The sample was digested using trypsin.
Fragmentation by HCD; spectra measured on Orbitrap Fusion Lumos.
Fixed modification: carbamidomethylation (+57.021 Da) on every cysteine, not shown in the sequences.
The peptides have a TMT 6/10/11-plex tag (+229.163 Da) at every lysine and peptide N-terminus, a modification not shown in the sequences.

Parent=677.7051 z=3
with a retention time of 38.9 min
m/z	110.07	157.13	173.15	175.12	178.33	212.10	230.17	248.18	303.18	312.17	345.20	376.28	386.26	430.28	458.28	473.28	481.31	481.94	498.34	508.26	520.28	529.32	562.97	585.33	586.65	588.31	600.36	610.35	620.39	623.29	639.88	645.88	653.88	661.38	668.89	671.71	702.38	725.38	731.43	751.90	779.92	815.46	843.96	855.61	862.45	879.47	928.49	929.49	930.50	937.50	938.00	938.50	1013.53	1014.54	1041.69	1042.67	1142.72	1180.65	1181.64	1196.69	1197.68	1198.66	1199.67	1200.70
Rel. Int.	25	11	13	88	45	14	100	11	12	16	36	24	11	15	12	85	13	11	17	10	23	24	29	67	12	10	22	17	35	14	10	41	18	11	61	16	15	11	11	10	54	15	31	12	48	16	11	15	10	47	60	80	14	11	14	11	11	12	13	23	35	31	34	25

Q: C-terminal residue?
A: R (arginine).

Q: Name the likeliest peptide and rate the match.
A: DLAAFDKSHDQAVR
Estimated probability: 99%

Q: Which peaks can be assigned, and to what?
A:
230.17,tag ion
175.12,y1
473.28,y4
585.33,y8 2+
779.92,b10 2+
862.45,b6
345.20,b1
843.96,b11 2+
110.07,imm. H
529.32,b3
600.36,b4
653.88,b8 2+
610.35,b7 2+
879.47,b12 2+
671.71,precursor-H2O 3+
430.28,a2
458.28,b2
725.38,y6
751.90,y11 2+
588.31,y5

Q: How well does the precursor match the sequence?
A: Theoretical m/z 677.7056; mass error -0.8 ppm.

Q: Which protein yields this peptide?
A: Leukotriene A-4 hydrolase (LTA4H, P09960), residues 574 to 587.